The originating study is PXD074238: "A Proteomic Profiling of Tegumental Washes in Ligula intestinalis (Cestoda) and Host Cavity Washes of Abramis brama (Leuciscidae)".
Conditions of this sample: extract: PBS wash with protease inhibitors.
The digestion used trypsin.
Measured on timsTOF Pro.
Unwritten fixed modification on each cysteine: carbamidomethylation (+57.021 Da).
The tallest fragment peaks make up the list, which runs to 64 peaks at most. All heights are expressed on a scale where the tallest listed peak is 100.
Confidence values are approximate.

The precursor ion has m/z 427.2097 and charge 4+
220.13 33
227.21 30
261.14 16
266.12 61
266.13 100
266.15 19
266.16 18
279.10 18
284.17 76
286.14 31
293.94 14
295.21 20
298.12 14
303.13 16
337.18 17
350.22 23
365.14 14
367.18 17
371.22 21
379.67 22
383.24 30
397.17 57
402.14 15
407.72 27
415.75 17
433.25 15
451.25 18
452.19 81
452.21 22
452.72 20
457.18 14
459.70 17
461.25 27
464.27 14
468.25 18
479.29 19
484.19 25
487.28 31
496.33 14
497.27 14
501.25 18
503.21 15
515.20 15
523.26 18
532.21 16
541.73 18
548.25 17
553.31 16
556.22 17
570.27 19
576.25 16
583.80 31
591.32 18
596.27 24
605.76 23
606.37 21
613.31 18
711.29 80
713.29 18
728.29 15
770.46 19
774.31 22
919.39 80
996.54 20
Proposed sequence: HQADVCHAYQIVHK (high)
PTMs: only the fixed ones
Calculated monoisotopic mass: 1704.8155 Da
Mass error: -3.4 ppm
Matched intensity: 36%
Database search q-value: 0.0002
Order taken from the database: H1-Q2, A3-D4, V5-C6, H7-A8, H13-K14
Fragment annotation: [(266.12, "b2"), (266.16, "y2-H2O"), (284.17, "y2"), (286.14, "ADV internal"), (350.22, "IVH internal"), (383.24, "y3"), (397.17, "VCH internal"), (452.19, "b4"), (496.33, "y4"), (541.73, "b9(2+)"), (605.76, "b10(2+)"), (711.29, "b6"), (919.39, "b8")]